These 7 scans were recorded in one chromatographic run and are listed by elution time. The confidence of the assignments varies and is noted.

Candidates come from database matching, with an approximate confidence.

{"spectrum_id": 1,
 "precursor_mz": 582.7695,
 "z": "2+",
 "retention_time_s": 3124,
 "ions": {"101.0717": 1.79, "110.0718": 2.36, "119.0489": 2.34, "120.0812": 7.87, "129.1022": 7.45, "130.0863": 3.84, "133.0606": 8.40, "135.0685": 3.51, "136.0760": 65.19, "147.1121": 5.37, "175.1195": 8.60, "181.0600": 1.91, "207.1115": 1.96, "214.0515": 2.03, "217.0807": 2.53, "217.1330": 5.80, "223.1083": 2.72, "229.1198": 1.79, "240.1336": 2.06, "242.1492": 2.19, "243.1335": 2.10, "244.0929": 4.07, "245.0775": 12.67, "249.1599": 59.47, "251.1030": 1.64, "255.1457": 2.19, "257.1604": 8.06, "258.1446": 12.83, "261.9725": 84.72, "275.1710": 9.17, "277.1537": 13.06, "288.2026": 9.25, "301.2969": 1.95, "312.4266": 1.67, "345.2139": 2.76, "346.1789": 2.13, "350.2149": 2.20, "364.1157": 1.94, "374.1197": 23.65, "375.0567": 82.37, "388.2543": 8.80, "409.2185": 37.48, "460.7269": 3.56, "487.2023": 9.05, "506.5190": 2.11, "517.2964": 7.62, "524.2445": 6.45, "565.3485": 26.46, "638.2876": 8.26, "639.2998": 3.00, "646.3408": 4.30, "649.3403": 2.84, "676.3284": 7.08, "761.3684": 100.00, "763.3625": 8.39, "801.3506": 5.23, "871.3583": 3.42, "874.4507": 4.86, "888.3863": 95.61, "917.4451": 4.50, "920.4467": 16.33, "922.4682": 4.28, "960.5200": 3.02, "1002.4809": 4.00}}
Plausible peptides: {"YISYNN(deam)SFR": "99%"}
Modified residues: deamidation on N6 | Chemical formula: C53H73N13O17
Labelled peaks: 120.0812 [Imm-F], 136.0760 [Imm-Y], 175.1195 [y1], 249.1599 [a2], 277.1537 [b2], 346.1789 [b3-H2O], 409.2185 [y3], 524.2445 [y4], 638.2876 [y5], 801.3506 [y6], 871.3583 [y7-NH3], 888.3863 [y7]

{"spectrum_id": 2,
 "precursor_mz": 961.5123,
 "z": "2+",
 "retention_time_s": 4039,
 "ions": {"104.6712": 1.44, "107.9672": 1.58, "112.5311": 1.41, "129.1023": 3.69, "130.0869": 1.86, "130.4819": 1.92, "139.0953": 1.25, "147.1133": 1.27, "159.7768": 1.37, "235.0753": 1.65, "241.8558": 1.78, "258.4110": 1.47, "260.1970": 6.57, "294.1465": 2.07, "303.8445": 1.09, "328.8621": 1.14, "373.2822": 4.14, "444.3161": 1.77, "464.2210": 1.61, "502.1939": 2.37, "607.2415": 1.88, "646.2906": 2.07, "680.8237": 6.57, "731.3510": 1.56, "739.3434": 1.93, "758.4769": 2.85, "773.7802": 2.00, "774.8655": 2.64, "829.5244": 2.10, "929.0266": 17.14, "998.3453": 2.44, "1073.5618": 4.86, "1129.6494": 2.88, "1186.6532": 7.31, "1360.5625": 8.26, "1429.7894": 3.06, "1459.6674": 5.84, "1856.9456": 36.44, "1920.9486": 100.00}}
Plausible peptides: {"M(ox)SSGLDKLDEAGASVAILK picked at isotope +1": "90%"}
Modified residues: oxidation on M1 | Chemical formula: C81H141N21O30S
Labelled peaks: 129.1023 [y1-H2O], 130.0869 [y1-NH3], 147.1133 [y1], 235.0753 [b2], 260.1970 [y2], 373.2822 [y3], 444.3161 [y4], 607.2415 [b6], 646.2906 [b13++], 739.3434 [b15++], 758.4769 [y8], 774.8655 [b16++], 829.5244 [y9], 1186.6532 [y12], 1429.7894 [y14], 1459.6674 [b15-H2O]

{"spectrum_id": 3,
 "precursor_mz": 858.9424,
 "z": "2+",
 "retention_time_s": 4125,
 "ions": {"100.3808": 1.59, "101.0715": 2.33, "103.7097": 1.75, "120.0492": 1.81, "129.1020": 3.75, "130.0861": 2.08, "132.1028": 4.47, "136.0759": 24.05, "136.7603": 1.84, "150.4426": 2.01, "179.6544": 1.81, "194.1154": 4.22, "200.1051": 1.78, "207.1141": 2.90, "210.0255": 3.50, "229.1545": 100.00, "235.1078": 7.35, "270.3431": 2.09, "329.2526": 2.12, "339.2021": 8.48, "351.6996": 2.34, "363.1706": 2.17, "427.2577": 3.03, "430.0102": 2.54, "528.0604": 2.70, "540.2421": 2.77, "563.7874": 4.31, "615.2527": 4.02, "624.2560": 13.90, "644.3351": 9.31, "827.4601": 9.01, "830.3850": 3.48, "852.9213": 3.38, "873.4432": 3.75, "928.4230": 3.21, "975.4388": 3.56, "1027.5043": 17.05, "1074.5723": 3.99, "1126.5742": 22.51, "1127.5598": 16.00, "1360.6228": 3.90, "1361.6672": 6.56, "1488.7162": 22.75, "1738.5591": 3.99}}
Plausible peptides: {"KGIEGVNDDVVYAQPL": "85%", "another sequence or form": "15%"}
Modified residues: none | Chemical formula: C76H121N19O26
Labelled peaks: 101.0715 [Imm-Q], 132.1028 [y1], 136.0759 [Imm-Y], 207.1141 [int(YA-CO)], 229.1545 [y2], 235.1078 [int(YA)], 339.2021 [y3-H2O], 563.7874 [b11++], 928.4230 [b9], 1027.5043 [b10], 1126.5742 [b11], 1488.7162 [b14]

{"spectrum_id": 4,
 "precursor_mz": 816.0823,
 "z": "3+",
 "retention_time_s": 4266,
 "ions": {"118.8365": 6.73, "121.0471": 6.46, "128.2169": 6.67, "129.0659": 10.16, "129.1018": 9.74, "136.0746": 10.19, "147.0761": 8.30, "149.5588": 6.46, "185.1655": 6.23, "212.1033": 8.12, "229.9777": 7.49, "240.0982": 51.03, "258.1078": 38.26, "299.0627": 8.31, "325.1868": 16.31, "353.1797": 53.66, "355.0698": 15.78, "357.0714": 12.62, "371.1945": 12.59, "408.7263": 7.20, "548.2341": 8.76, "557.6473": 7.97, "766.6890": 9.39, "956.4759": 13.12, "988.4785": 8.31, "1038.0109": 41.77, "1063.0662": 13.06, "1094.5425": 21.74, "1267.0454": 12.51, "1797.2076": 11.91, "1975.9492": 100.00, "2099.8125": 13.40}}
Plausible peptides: {"EQIVSTDEVGHDLTTVNLM(ox)LSK picked at isotope +1": "60%", "another sequence or form": "40%"}
Labelled peaks: 129.1018 [y1-H2O], 240.0982 [b2-H2O], 258.1078 [b2], 353.1797 [b3-H2O], 371.1945 [b3], 956.4759 [y18-CH4SO++], 988.4785 [y18++], 1038.0109 [y19++], 1094.5425 [y20++], 1975.9492 [y18]

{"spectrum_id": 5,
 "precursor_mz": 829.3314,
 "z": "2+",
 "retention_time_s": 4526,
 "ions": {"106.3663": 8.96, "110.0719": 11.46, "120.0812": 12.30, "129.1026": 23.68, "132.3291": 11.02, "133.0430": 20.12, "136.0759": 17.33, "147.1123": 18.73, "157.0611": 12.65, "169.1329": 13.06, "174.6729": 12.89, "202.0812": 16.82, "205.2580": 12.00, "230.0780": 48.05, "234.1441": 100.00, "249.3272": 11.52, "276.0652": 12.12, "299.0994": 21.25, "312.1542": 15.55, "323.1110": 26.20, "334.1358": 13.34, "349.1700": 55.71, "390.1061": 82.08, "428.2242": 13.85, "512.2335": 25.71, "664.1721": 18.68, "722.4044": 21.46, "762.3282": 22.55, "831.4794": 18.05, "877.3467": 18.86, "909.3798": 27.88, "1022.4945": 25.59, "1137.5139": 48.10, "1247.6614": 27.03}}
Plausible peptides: {"NDC(cam)MDLFSYYN(deam)SK": "99%"}
Modified residues: carbamidomethylation on C3 and deamidation on N11 | Chemical formula: C71H100N16O26S2
Labelled peaks: 120.0812 [Imm-F], 129.1026 [y1-H2O], 133.0430 [Imm-C(cam)], 136.0759 [Imm-Y], 147.1123 [y1], 202.0812 [a2], 230.0780 [b2], 234.1441 [y2], 276.0652 [int(DC(cam))], 349.1700 [y3], 390.1061 [b3], 512.2335 [y4], 762.3282 [y6], 1137.5139 [y9]

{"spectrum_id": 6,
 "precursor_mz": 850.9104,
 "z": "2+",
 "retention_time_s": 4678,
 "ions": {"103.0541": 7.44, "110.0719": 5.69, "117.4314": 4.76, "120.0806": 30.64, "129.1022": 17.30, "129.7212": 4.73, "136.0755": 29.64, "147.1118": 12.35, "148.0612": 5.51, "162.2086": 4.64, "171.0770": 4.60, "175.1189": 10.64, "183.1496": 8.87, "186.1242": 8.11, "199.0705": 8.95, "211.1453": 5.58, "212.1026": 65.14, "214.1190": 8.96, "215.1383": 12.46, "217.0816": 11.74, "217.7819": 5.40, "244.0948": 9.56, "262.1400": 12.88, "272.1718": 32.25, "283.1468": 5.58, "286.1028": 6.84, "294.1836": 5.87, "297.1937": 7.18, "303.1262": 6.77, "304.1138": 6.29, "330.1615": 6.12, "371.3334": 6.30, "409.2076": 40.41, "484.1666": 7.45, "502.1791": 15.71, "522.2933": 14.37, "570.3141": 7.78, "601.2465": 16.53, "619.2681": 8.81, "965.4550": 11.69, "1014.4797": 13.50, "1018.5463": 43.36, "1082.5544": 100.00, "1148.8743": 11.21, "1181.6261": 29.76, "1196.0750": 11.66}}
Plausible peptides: {"TN(deam)SSEVSM(ox)LNVLFDK": "98%"}
Modified residues: deamidation on N2 and oxidation on M8 | Chemical formula: C72H117N17O28S
Labelled peaks: 120.0806 [Imm-F], 129.1022 [y1-H2O], 147.1118 [y1], 186.1242 [int(NV-CO)], 199.0705 [b2-H2O], 214.1190 [int(NV)], 217.0816 [b2], 262.1400 [y2], 286.1028 [b3-H2O], 304.1138 [b3], 409.2076 [y3], 502.1791 [b5-H2O], 522.2933 [y4], 601.2465 [b6-H2O], 1082.5544 [y9], 1181.6261 [y10]

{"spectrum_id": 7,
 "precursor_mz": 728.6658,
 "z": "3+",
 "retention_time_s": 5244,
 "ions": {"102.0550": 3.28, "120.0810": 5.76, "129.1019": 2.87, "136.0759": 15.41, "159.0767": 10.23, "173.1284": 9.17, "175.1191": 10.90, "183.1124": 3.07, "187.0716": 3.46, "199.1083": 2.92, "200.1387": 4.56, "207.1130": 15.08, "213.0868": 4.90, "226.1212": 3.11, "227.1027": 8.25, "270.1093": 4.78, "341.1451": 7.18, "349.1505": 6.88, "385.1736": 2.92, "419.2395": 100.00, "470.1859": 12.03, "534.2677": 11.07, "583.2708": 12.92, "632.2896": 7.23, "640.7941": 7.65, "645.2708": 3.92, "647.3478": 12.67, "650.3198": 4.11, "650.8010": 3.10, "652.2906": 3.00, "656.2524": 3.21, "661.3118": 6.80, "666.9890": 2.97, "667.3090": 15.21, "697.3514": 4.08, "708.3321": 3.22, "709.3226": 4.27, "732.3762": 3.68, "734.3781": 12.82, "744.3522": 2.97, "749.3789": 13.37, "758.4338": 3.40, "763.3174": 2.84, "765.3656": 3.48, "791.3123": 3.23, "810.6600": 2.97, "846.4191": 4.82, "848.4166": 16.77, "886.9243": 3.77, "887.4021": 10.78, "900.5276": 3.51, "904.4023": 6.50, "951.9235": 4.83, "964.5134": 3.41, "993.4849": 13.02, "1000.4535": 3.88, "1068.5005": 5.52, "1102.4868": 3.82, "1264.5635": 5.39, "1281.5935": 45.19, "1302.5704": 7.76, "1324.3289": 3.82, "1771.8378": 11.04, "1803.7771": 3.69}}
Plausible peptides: {"DAPENEIIPDGYNSLDPFR with a sodium ion in place of a proton (+21.982 Da); the site is not settled": "90%"}
Labelled peaks: 102.0550 [Imm-E], 120.0810 [Imm-F], 136.0759 [Imm-Y], 159.0767 [a2], 175.1191 [y1], 187.0716 [b2], 199.1083 [int(PE-CO)], 213.0868 [int(PD)], 227.1027 [int(PE)], 270.1093 [int(PDG)], 341.1451 [int(PEN)], 419.2395 [y3], 534.2677 [y4], 583.2708 [y10-H2O++], 632.2896 [y11-NH3++], 640.7941 [y11++], 647.3478 [y5], 697.3514 [y12++], 734.3781 [y6], 763.3174 [a7], 791.3123 [b7], 848.4166 [y7], 904.4023 [b8], 993.4849 [y8-H2O], 1068.5005 [y9], 1771.8378 [y15]

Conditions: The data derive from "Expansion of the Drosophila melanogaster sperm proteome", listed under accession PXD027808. Sample species: Drosophila melanogaster. Proteomic analysis of sperm isolated from seminal vesicles of Drosophila melanogaster males to expand the sperm proteome. Sperm came from 7-day-old virgin and mated males, about 300 males pooled per replicate, with two biological replicates per condition planned. The sample: strain: w1118; material: sperm from seminal vesicles; time: 7 days old; medium: cornmeal medium. The peptides result from digestion with trypsin. Analysis was carried out on Q Exactive.